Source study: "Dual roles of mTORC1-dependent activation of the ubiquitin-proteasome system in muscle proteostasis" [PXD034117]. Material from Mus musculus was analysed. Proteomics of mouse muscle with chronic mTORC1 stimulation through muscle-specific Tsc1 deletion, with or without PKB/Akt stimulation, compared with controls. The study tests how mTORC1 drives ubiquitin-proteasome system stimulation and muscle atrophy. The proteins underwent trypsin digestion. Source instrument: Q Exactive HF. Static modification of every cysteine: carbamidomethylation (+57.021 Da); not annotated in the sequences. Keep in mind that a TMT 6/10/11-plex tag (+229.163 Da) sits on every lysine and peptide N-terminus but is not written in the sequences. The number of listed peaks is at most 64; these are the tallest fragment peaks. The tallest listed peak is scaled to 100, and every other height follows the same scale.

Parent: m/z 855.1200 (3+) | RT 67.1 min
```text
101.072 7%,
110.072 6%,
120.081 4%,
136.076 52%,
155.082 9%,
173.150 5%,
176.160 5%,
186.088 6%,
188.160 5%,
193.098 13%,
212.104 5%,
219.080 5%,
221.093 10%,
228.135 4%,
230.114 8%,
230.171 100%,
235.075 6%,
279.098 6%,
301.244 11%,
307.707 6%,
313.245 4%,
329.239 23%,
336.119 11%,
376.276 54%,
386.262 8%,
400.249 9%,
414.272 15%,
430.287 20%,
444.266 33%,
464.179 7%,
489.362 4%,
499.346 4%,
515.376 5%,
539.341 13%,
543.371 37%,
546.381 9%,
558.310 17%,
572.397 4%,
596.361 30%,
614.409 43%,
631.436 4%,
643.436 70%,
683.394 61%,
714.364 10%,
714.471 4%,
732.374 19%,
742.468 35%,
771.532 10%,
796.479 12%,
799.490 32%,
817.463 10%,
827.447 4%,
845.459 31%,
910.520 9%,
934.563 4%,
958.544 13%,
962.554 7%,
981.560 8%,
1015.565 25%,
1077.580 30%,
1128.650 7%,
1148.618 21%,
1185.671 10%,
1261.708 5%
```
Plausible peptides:
1. VTIAQGYDALSSM[+15.9949]ANISGYK - probable, 90%
Mods: oxidation on M13
Elemental formula: C107[13C]8H185N25[15N]2O36S
Matched intensity: 65%
Backbone bonds with an ion: 17 of 19
Source protein: NAD(P) transhydrogenase, mitochondrial (Nnt, Q61941)
Protein positions: 183-202
Assigned peaks: 101.072 Q immonium | 136.076 Y immonium | 186.088 int(QG) | 193.098 int(GY-CO) | 219.080 int(M[+15.9949]A) | 221.093 int(GY) | 228.135 int(NI) | 230.171 cleaved tag | 235.075 int(SM[+15.9949]) | 279.098 int(YD) | 301.244 a1 | 329.239 b1 | 336.119 int(GYD) | 376.276 y1 | 430.287 b2 | 464.179 int(QGYD) | 515.376 a3 | 539.341 y2 | 543.371 b3 | 596.361 y3 | 614.409 b4 | 683.394 y4 | 714.471 a5 | 742.468 b5 | 796.479 y5 | 799.490 b6 | 910.520 y6 | 934.563 a7 | 962.554 b7 | 981.560 y7 | 1077.580 b8 | 1148.618 b9 | 1261.708 b10